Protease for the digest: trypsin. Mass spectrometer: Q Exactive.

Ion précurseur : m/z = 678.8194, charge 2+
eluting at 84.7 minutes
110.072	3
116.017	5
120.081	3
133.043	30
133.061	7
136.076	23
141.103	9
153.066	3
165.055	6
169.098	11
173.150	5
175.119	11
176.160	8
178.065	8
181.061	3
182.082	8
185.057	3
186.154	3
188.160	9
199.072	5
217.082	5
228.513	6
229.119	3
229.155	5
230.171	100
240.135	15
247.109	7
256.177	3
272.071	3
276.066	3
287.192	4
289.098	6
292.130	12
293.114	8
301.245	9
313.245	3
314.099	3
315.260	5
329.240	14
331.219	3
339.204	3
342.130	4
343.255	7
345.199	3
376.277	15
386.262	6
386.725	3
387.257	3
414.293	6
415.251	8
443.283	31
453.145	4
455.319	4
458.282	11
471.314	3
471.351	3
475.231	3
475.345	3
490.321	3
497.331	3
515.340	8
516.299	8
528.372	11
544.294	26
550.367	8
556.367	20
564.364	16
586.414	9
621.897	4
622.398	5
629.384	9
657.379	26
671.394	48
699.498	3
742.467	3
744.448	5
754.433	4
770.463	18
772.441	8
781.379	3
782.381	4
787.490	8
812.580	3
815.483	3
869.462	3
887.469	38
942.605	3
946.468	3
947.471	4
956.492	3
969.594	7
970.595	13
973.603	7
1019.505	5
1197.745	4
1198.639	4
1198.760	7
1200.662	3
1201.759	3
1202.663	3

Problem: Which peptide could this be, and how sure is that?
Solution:
1. (+229.16)-VNLDTDC(+57.02)QY: 99%

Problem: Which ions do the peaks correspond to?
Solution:
230.171: cleaved tag
671.394: b4
887.469: b6
443.283: b2
133.043: C(cam) immonium
136.076: Y immonium
556.367: b3
329.240: b1
292.130: y2-H2O
528.372: a3
301.245: a1
182.082: y1
772.441: b5
293.114: y2-NH3
744.448: a5
453.145: y3-NH3
754.433: b5-H2O
869.462: b6-H2O

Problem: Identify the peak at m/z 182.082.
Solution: Assignment for m/z 182.082: y1, i.e. the last residue (Y), charge 1+.